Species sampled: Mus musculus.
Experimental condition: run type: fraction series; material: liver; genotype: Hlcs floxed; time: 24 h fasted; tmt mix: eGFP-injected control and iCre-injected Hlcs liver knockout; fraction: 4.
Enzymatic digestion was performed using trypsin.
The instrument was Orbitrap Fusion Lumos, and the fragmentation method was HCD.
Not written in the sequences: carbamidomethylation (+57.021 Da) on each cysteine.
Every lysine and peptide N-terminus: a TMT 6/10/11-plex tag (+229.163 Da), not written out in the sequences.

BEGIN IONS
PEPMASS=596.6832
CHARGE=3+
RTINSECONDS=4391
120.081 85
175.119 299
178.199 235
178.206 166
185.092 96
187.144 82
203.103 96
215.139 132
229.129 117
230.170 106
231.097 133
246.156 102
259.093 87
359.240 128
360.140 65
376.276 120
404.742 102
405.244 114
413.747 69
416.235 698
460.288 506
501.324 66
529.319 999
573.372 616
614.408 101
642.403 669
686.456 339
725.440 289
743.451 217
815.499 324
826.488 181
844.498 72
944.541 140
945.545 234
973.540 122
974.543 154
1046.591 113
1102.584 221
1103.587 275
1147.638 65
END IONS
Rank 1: ADLLTTEEILTLAR [firm]
Modified residues: only the fixed ones; Formula: C76[13C]4H139N18[15N]O26; Intensity explained: 86%; Cleavages seen: 12 of 13; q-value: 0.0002; Protein: Molybdenum cofactor biosynthesis protein 1 (Mocs1, Q5RKZ7); Position in protein: 99-112; Protein's organism: Mus musculus; Order not fixed by the main ion series: A1-D2
Assigned peaks:
- 529.319: b3
- 416.235: b2
- 642.403: b4
- 573.372: y5
- 460.288: y4
- 686.456: y6
- 815.499: y7
- 175.119: y1
- 725.440: b5-18
- 1103.587: b8+i
- 945.545: a7
- 1102.584: b8
- 743.451: b5
- 826.488: b6-18
- 944.541: y8
- 231.097: int TE
- 215.139: int LT
- 359.240: y3
- 973.540: b7
- 229.129: y2-17
- 230.170: tag ion
- 246.156: y2
- 614.408: a4
- 185.092: int TT-18
- 203.103: int TT
- 259.093: int EE
- 187.144: int LT-28
- 844.498: b6
- 501.324: a3
- 360.140: int TEE